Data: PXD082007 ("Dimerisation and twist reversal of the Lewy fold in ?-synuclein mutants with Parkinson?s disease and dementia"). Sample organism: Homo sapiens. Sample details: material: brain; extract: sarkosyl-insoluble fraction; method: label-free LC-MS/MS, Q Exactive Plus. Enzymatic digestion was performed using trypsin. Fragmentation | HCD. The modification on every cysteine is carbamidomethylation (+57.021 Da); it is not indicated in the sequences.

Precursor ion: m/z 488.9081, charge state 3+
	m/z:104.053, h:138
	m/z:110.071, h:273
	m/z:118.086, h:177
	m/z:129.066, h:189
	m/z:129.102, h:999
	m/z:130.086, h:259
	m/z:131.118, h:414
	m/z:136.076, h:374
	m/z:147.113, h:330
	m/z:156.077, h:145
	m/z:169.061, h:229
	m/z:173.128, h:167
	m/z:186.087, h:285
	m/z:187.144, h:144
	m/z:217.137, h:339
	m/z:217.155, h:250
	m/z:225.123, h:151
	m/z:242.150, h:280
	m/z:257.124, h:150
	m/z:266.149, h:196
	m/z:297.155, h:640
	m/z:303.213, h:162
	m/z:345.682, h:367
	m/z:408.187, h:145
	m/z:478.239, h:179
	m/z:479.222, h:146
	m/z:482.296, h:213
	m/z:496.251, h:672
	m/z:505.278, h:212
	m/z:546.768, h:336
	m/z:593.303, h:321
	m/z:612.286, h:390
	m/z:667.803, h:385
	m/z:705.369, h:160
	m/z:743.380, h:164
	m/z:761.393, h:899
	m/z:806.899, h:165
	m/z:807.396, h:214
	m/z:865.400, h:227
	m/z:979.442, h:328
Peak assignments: 104.05 imm. M, 129.10 y1-18, 130.09 y1-17, 147.11 y1, 225.12 b2-17, 242.15 b2, 303.21 y2, 546.77 y8(2+), 612.29 y9(2+), 667.80 y10-17(2+), 705.37 y5, 865.40 y6, 979.44 y7
Rank 1: LQMLNCCIERK
Reliability: 0.99
Modified residues: only the fixed ones
Calculated mass: 1463.7047 Da
Cleavages seen: 7 of 10
Protein match: Rab3 GTPase-activating protein catalytic subunit (RAB3GAP1, Q15042)
Protein positions: 517-527
Taxon: Homo sapiens
Neutral mass: 1463.702 Da